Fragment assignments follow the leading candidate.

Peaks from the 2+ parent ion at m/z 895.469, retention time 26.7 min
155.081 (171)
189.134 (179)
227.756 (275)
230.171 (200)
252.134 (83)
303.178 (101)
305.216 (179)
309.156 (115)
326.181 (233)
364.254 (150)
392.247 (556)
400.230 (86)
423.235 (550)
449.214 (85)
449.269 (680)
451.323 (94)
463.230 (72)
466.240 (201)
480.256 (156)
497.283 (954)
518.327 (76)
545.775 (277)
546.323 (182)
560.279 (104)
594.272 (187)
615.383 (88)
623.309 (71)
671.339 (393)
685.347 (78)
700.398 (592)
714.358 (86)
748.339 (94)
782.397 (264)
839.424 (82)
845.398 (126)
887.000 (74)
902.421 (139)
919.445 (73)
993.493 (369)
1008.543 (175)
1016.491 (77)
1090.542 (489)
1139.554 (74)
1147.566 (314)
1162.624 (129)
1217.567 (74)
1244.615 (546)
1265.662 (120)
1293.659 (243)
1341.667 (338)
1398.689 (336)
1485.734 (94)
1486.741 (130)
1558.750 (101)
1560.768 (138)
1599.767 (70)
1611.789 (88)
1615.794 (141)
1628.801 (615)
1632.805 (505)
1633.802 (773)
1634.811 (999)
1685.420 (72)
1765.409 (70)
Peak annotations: 189.134 [y1], 303.178 [y3], 400.230 [y4], 497.283 [y5], 685.347 [y7], 782.397 [y8], 839.424 [y9], 993.493 [y11], 1090.542 [y12], 545.775 [y12^2], 1147.566 [y13], 1244.615 [y14], 1341.667 [y15], 671.339 [y15^2], 1398.689 [y16], 392.247 [b1], 449.269 [b2], 546.323 [b3], 700.398 [b5], 1008.543 [b9], 1162.624 [b11], 1293.659 [b12], 480.256 [y5-17], 364.254 [a1], 518.327 [a3], 1265.662 [a12], 155.081 [internal GP], 252.134 [internal GPP], 309.156 [internal GPPG], 463.230 [internal PGPPGG], 305.216 [cleaved tag]
Peptide: (tmtpro)-SGPPGPPGGPGMPPGGR(me)
ID confidence: fairly confident, 90%
Modifications: a TMTpro tag on the N-terminus and methylation on R17
Molecular formula: C72[13C]7H125N21[15N]2O22S
Calculated monoisotopic mass: 1788.9266 Da
Share of listed intensity explained: 56%
Protein match: Far upstream element-binding protein 2 (KHSRP, Q92945)
Species: Homo sapiens
Residues whose order the peaks leave open: P7-G8

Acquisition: organism=Homo sapiens. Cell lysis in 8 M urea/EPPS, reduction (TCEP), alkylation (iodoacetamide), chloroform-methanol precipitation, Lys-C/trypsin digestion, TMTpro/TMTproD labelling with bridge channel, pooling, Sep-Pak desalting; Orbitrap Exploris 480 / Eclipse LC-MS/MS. Experimental condition: material: cells. Peptides were generated by digestion with trypsin. Fragmentation was carried out by HCD.